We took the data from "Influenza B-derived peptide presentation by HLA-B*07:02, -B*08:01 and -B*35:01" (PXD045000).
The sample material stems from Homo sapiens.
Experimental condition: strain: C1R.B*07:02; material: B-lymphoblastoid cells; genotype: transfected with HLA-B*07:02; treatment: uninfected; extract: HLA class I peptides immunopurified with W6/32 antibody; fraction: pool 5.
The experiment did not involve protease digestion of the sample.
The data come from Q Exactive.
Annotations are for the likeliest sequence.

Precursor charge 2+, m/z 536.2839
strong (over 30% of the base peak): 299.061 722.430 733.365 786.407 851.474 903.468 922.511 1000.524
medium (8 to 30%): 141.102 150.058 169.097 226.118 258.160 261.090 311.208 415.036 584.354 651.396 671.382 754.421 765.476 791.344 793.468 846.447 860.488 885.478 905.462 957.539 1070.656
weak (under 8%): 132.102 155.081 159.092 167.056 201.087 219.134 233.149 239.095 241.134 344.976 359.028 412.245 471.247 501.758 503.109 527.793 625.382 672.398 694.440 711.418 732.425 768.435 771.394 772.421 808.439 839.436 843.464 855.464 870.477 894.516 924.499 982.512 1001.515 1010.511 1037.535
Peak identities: {"903.468": "y9", "1000.524": "y10", "922.511": "b10", "733.365": "y7", "722.430": "b8", "793.468": "b9", "150.058": "y1", "141.102": "a2", "846.447": "y8", "261.090": "y2-H2O", "169.097": "b2", "765.476": "a9", "226.118": "b3", "982.512": "y10-H2O", "694.440": "a8", "201.087": "int. AE", "155.081": "int. PG", "894.516": "a10"}
Match: APGIGRAVAEM (confidence 98%)
Modified residues: none | Chemical formula: C45H78N14O14S | Calculated monoisotopic mass: 1070.5543 Da | Matched intensity: 49% | Bond coverage: 7 of 10 | Source protein: FAD-dependent oxidoreductase domain-containing protein 1 (FOXRED1, Q96CU9) | Organism: Homo sapiens | Precursor neutral mass: 1070.553 Da